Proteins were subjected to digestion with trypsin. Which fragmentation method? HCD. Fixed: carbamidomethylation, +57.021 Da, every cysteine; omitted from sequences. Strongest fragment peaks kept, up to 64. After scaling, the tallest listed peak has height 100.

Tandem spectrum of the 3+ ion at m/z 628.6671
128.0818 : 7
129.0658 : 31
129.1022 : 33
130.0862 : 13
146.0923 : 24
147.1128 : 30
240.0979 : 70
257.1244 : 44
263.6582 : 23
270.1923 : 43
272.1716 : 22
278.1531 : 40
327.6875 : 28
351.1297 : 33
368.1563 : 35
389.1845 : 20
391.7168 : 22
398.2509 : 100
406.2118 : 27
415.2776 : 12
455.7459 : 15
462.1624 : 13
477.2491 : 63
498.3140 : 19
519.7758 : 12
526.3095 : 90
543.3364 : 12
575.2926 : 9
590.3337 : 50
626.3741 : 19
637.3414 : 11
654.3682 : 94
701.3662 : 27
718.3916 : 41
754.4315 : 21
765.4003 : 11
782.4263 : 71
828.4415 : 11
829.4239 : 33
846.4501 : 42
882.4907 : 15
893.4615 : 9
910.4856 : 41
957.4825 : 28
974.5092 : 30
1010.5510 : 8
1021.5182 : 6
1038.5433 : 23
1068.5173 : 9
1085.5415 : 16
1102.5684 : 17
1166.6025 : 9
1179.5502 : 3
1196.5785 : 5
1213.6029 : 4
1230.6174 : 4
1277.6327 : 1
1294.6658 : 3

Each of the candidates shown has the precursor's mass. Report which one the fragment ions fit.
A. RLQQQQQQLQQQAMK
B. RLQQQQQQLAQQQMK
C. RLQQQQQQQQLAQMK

Which one? C, RLQQQQQQQQLAQMK. Ion types: b and y; matched: 19 for A, 19 for B and 24 for C.

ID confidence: secure
Assignments:
ion	m/z
y1-H2O	129.1022
y1-NH3	130.0862
y1	147.1128
internal-QQ	257.1244
b4 2+	263.6582
b2	270.1923
y2	278.1531
b5 2+	327.6875
y3-NH3	389.1845
b6 2+	391.7168
b3	398.2509
y3	406.2118
b7 2+	455.7459
y4	477.2491
a4	498.3140
b8 2+	519.7758
b4	526.3095
b9-NH3 2+	575.2926
y5	590.3337
a5	626.3741
b5-NH3	637.3414
b5	654.3682
y6-NH3	701.3662
y6	718.3916
a6	754.4315
b6-NH3	765.4003
b6	782.4263
y7-NH3	829.4239
y7	846.4501
a7	882.4907
b7-NH3	893.4615
b7	910.4856
y8-NH3	957.4825
y8	974.5092
a8	1010.5510
b8-NH3	1021.5182
b8	1038.5433
y9-NH3	1085.5415
y9	1102.5684
b9	1166.6025
y10-NH3	1213.6029
y10	1230.6174
b10-NH3	1277.6327
b10	1294.6658